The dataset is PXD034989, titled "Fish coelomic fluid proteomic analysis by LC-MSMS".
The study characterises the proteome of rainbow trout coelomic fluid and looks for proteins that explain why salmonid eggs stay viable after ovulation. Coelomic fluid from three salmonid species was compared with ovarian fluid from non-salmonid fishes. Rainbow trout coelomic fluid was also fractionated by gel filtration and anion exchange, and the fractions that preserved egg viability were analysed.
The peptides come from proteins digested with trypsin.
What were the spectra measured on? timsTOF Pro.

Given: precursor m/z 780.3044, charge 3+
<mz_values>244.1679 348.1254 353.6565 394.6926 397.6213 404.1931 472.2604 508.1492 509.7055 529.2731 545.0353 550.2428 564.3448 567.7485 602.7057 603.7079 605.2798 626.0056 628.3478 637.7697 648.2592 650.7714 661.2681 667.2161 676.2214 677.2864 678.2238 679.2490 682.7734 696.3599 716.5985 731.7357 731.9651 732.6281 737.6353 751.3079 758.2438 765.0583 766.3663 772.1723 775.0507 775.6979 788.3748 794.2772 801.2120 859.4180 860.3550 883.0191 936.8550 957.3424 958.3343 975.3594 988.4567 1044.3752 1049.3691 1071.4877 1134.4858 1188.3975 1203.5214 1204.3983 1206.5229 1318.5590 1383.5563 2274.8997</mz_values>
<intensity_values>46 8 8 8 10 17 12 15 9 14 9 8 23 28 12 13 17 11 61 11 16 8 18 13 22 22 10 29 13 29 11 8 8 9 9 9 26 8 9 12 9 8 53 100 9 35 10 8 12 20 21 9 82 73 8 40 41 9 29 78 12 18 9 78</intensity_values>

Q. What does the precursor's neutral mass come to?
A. A neutral mass of 2337.891 Da follows from (m/z − 1.00728) × 3.

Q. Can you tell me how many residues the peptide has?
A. Peptide length = 19 residues.

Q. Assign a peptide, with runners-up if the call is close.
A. KPM[Oxidation]VGVC[Carbamidomethyl]AEM[Oxidation]C[Carbamidomethyl]SYDC[Carbamidomethyl]DC[Carbamidomethyl]PK (almost certain, 99%)

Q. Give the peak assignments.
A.
244.1679,y2
404.1931,y3
679.2490,y5
794.2772,y6
957.3424,y7
1044.3752,y8
1204.3983,y9
602.7057,y9²⁺
676.2214,y10²⁺
472.2604,b4
529.2731,b5
628.3478,b6
788.3748,b7
394.6926,b7²⁺
859.4180,b8
988.4567,b9
648.2592,b11²⁺
667.2161,y10-H2O²⁺
731.7357,y11-H2O²⁺
975.3594,y16-NH3²⁺
564.3448,b6-CH4SO
1071.4877,b10-CH4SO
1318.5590,b12-CH4SO
682.7734,b12-H2O²⁺
508.1492,C[Carbamidomethyl]AEM[Oxidation] internal

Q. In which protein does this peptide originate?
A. Perlwapin-like (LOC113077913, A0A6P6NCN4, Carassius auratus), residues 138 to 156.

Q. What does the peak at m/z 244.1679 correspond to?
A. m/z 244.1679 is due to y2, that is, the last 2 residues (PK), charge 1+.

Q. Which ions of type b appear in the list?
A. b4, b5, b6, b7, b8, b9 and b11.